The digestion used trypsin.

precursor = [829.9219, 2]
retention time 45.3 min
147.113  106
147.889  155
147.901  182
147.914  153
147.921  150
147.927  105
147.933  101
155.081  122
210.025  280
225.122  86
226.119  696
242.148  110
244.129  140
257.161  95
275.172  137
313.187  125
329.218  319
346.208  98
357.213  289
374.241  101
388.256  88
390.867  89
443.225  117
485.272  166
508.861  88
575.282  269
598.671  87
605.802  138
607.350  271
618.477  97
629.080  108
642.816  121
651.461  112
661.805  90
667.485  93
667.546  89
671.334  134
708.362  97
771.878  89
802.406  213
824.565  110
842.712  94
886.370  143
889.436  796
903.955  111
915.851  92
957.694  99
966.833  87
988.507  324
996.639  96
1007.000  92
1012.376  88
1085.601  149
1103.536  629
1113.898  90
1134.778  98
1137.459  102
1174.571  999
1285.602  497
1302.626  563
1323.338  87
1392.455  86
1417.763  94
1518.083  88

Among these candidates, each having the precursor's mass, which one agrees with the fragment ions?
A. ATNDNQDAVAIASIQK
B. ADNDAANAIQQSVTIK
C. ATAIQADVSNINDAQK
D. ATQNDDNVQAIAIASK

It's C: ATAIQADVSNINDAQK. Matched b and y ions by option: 3 for A, 1 for B, 15 for C and 1 for D.

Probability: 99%
Peak identities:
147.11 → y1+
155.08 → b2-H2O+
226.12 → b3-H2O+
242.15 → int. IQ
244.13 → b3+
257.16 → y2-H2O+
275.17 → y2+
313.19 → int. AIQ
329.22 → a4+
346.21 → y3+
357.21 → b4+
443.23 → y4-H2O+
485.27 → b5+
575.28 → y5+
642.82 → y12-H2O++
671.33 → b7+
708.36 → y13++
802.41 → y7+
889.44 → y8+
988.51 → y9+
1103.54 → y10+
1174.57 → y11+
1285.60 → y12-NH3+
1302.63 → y12+